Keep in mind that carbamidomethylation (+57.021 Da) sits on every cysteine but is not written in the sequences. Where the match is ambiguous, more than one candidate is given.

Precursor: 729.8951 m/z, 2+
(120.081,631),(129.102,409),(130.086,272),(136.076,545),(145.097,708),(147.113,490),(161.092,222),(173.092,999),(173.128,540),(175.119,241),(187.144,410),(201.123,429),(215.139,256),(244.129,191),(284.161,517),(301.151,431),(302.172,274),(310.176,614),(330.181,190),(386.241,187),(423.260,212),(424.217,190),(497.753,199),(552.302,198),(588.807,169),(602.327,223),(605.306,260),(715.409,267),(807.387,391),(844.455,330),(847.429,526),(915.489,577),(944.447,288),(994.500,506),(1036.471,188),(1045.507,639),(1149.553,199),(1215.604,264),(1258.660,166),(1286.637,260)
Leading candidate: SLTIEAELEQGLR
Assignment confidence: confident, 99%
PTMs: none
Elemental formula: C62H107N17O23
Matched intensity: 24%
Backbone bonds with an ion: 7 of 12
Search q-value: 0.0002
Order taken from the database: S1-L2, I4-E5, E9-L12
Fragment assignments:
mz,ion
173.128,a2
175.119,y1
201.123,b2
284.161,b3-H2O
302.172,b3
602.327,y5
715.409,y6
844.455,y7
915.489,y8
1258.660,y11

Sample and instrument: Sample source (organism): Verticillium dahliae JR2. Sample details: strain: JR2; material: mycelium; medium: potato dextrose medium; time: 5 days growth; extract: GFP-Trap pull-down eluate. Proteins were subjected to digestion with trypsin. Run on Q Exactive HF. Peaks come from MaxQuant's processed lists, in which most multiply charged fragments are given as 1+.